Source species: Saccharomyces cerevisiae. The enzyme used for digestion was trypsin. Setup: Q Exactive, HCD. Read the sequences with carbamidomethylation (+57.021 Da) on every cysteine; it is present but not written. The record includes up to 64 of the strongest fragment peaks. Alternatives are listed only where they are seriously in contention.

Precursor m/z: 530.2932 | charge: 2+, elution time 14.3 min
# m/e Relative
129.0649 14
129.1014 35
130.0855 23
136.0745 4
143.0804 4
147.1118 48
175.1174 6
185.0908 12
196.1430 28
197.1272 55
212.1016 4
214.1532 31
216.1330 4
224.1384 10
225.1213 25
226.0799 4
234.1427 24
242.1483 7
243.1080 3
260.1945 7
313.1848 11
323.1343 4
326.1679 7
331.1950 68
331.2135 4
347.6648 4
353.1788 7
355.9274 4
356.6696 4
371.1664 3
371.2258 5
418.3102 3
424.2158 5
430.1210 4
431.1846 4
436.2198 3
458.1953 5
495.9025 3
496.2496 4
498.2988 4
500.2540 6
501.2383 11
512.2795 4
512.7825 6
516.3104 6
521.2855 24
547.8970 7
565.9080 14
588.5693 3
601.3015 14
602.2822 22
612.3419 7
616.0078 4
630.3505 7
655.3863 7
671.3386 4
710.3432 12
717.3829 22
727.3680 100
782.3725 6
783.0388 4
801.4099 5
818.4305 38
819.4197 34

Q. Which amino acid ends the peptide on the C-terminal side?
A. Lysine (K)

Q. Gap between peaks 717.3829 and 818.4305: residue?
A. Gap: 101.0476 | Match: threonine (T) | Residue mass: 101.0477

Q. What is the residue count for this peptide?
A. The peptide is 9 residues long.

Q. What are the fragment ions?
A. 147.1118 = y1 +K, 260.1945 = y2 +I, 516.3104 = y4 +QQ, 630.3505 = y5 +N, 717.3829 = y6 +S, 818.4305 = y7 +T, 242.1483 = b2 +QL, 129.1014 = y1-H2O, 130.0855 = y1-NH3, 371.2258 = y3-NH3, 498.2988 = y4-H2O, 801.4099 = y7-NH3, 224.1384 = b2-H2O, 225.1213 = b2-NH3, 326.1679 = b3-NH3, 782.3725 = b7-H2O, 214.1532 = a2, 521.2855 = p-H2O++, 371.1664 = internal NQQ, 431.1846 = internal TSNQ, 458.1953 = internal SNQQ

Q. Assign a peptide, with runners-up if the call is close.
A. QLTSNQQIK, probability 99%

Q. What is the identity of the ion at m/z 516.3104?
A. The ion y4 accounts for m/z 516.3104: the last 4 residues (QQIK), charge 1+.

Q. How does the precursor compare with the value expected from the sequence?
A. -0.2 ppm, based on a calculated m/z of 530.2933.

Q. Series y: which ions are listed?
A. y1, y2, y4, y5, y6 and y7.

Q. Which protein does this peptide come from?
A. Fork head protein homolog 2 (FKH2, P41813), residues 227 to 235.